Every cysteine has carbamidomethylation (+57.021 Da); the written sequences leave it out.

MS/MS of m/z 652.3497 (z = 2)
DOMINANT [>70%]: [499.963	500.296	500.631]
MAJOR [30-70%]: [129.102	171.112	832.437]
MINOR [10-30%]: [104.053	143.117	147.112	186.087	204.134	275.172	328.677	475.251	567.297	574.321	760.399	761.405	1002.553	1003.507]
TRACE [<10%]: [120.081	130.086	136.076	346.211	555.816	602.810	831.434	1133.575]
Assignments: y1-18 (129.102); y7 (832.437); b2 (171.112); y9 (1002.553); a2 (143.117); y1 (147.112); y10^2 (567.297); y6 (761.405); immonium M (104.053); y10 (1133.575); y1-17 (130.086); y11^2 (602.810)
Peptide matches:
1. VAMGLALEEKDK - secure
PTMs: none | Elemental formula: C56H98N14O19S | Bond coverage: 6 of 11 | Protein: Ribonucleoside-diphosphate reductase (nrdA, Q88NM8) | Residues: 326-337 | Protein's organism: Pseudomonas putida | Observed mass: 1302.685 Da
Probably co-isolated: ANNGDAWVEAAGK [z=2] - b2 (186.087); y2 (204.134); y3 (275.172); y5 (475.251); y6 (574.321); y7 (760.399); y8 (831.434)

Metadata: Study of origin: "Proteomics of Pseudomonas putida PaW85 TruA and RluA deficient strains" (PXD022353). The sample was sourced from Pseudomonas putida KT2440. Conditions of this sample: strain: PaW85 (KT2440 isogenic); material: whole cells; genotype: rluA deletion; medium: M9 glucose + casamino acids; time: mid-log phase. The peptides come from proteins digested with trypsin. The data come from LTQ Orbitrap XL.